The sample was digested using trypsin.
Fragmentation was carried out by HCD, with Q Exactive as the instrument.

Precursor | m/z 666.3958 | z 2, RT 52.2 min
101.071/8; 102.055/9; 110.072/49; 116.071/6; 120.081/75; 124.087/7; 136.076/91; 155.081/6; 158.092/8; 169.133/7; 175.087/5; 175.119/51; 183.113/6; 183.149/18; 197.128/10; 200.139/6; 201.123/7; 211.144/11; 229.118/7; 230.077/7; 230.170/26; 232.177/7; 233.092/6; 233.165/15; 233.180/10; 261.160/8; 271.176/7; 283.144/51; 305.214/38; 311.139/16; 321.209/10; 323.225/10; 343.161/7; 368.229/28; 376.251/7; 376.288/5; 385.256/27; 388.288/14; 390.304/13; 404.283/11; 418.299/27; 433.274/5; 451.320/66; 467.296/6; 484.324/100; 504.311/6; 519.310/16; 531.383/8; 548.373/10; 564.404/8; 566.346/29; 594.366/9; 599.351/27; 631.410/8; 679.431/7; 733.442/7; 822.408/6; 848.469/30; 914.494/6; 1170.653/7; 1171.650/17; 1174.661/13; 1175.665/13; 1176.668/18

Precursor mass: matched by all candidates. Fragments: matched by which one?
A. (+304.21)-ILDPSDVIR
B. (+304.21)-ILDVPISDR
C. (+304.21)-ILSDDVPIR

Answer: C ((+304.21)-ILSDDVPIR).

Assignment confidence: 99%
Ions assigned:
484.324 y4
175.119 y1
305.214 tag ion
848.469 b5
368.229 y3-NH3
599.351 y5
385.256 y3
418.299 b1
390.304 a1
158.092 y1-NH3
531.383 b2
733.442 b4
271.176 y2-NH3
914.494 y8
467.296 y4-NH3